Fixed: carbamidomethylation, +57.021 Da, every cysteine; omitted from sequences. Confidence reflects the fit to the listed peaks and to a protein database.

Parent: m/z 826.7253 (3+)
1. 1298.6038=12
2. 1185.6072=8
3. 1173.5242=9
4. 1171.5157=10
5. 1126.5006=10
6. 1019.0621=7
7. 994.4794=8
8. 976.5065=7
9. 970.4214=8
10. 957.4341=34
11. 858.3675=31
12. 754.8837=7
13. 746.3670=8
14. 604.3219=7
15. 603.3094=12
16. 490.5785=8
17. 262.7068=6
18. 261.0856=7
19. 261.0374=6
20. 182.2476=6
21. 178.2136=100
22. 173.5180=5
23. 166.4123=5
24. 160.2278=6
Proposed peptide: TDK(gg)NYSFPLNNLVCSYDSVK (prob. 60%)
Peak assignments:
957.4341  y8
858.3675  y7
1298.6038  y11
746.3670  y13-NH3++
970.4214  b7
754.8837  y13++

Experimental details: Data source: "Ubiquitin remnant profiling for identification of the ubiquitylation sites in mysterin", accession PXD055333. Sample source (organism): Homo sapiens. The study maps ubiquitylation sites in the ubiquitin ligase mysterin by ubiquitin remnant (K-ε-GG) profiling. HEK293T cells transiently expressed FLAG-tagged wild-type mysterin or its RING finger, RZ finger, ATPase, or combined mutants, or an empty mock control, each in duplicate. Proteolysis: trypsin. Recorded with HCD fragmentation (instrument: Orbitrap Fusion Lumos).